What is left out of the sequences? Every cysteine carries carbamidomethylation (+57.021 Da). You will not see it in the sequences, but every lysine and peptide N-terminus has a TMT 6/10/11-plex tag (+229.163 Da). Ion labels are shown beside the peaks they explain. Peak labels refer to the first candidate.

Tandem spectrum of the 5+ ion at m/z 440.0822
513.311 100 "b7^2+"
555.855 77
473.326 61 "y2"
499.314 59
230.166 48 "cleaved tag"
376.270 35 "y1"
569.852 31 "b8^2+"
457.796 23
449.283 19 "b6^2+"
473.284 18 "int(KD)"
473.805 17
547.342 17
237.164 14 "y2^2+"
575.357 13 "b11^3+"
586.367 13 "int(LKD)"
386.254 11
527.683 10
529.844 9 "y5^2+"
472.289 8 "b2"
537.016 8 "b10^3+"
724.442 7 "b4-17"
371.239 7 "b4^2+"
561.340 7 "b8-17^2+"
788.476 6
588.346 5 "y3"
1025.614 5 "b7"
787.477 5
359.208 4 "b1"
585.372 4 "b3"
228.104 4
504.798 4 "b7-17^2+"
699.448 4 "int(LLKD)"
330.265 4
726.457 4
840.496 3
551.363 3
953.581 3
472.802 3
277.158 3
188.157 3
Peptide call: ELLRVGQLLKDPK (99%)
Modified residues: only the fixed ones; Elemental formula: C92[13C]12H181N22[15N]3O25; Intensity explained: 63%; Bonds covered: 10 of 12; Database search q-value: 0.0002; Protein match: ATP synthase peripheral stalk subunit OSCP, mitochondrial (Atp5po, Q9DB20); Species: Mus musculus

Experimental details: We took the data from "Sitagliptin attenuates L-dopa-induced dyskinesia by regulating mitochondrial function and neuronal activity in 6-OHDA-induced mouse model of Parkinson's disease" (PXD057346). organism=Mus musculus. Experimental condition: run type: fraction series; material: striatum; mixed conditions: vehicle + L-dopa and sitagliptin + L-dopa; fraction: fraction 11. Digested with trypsin. Instrument and fragmentation method: Orbitrap Exploris 240, HCD.